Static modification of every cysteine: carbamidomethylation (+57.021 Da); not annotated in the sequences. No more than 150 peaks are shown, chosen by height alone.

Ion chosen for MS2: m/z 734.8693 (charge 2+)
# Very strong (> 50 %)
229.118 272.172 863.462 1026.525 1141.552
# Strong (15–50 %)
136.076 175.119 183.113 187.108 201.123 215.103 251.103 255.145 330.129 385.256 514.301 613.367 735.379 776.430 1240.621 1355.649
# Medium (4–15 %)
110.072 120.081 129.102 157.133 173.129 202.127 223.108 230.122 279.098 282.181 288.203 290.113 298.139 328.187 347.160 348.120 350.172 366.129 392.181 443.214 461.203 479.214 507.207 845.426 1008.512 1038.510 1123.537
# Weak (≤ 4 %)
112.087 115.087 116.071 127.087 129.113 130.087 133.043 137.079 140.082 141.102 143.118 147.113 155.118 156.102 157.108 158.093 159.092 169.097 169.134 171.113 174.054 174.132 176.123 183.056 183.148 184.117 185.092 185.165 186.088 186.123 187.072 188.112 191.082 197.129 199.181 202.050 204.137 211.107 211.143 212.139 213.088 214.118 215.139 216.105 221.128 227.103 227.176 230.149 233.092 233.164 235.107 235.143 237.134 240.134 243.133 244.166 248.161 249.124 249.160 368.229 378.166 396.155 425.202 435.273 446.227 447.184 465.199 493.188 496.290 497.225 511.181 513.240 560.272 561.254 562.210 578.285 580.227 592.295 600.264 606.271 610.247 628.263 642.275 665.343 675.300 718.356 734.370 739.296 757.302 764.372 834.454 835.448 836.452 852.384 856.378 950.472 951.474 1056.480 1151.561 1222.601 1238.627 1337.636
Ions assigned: 175.119 (y_1 +R), 272.172 (y_2 +P), 385.256 (y_3 +I), 514.301 (y_4 +E), 613.367 (y_5 +V), 776.430 (y_6 +Y), 863.462 (y_7 +S), 1026.525 (y_8 +Y), 1141.552 (y_9 +D), 1240.621 (y_10 +V), 1355.649 (y_11 +D), 229.118 (b_2 +ID), 328.187 (b_3 +V), 443.214 (b_4 +D), 606.271 (b_5 +Y), 856.378 (b_7 +SY), 157.108 (y_1-H2O), 158.093 (y_1-NH3), 255.145 (y_2-NH3), 368.229 (y_3-NH3), 496.290 (y_4-H2O), 1008.512 (y_8-H2O), 1123.537 (y_9-H2O), 1222.601 (y_10-H2O), 1337.636 (y_11-H2O), 211.107 (b_2-H2O), 425.202 (b_4-H2O), 675.300 (b_6-H2O), 201.123 (a_2), 578.285 (a_5), 183.148 (int. IP-CO), 187.108 (int. DV-CO), 211.143 (int. IP), 215.103 (int. DV), 215.139 (int. EI-CO), 223.108 (int. YS-CO), 233.092 (int. YS-H2O), 243.133 (int. EI), 251.103 (int. YS), 279.098 (int. DY), 330.129 (int. DVD), 348.120 (int. DYS-H2O), 350.172 (int. SYV), 366.129 (int. DYS), 378.166 (int. VDY), 392.181 (int. YVE), 465.199 (int. VDYS), 479.214 (int. SYVE), 112.087 (imm(R-NH3)), 129.113 (imm(R)), 136.076 (imm(Y)), 137.079 (imm(Y) M+1), 176.123 (y_1 M+1), 188.112 (int. DV-CO M+1), 202.127 (a_2 M+1), 216.105 (int. DV M+1), 230.122 (b_2 M+1)
Putative peptide: IDVDYSYVEIPR
Estimated confidence: 0.99
Close rivals: none found
Calculated mass: 1467.7246 Da | Precursor error: -0.3 ppm | Bonds covered: 11 of 11

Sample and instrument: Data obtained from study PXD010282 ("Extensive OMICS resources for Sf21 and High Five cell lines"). The study's record names Spodoptera frugiperda and Trichoplusia ni. Conditions of this sample: strain: Sf21; material: cells; extract: tryptic peptides, high pH reversed-phase prefractionated; method: MaxQuant Andromeda peak list, HCD FTMS. Cleaved with trypsin. Charge deconvolution was applied to those fragments whose charge was readable.